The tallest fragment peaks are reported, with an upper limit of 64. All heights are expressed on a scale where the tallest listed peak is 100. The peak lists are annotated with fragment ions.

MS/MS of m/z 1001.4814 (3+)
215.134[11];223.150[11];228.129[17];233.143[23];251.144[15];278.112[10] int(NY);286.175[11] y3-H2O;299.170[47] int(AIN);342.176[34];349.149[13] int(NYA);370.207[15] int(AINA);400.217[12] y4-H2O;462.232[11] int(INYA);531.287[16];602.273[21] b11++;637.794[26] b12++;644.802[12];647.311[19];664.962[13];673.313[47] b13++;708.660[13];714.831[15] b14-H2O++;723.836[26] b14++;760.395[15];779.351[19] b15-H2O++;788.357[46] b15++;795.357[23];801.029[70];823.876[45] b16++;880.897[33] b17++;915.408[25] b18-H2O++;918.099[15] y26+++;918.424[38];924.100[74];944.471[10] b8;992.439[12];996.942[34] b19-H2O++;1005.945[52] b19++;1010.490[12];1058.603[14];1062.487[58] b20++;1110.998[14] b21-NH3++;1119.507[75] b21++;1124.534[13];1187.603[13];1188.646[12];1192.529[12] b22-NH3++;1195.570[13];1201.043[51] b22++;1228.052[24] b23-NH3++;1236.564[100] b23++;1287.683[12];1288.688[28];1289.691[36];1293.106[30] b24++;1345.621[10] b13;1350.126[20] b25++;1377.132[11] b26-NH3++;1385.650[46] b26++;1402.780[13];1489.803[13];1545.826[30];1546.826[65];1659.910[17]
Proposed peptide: HIQSNH(+57.02)GLSGDAATEANSYINYAINALT - 45%; or H(+57.02)IQSNHGLSGDAATEANSYINYAINALT - 15%
These differ only in where the modification sits.

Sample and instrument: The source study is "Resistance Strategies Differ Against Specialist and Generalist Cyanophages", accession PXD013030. The enzyme used for digestion was trypsin. MS2 spectra: HCD, acquired on Q Exactive.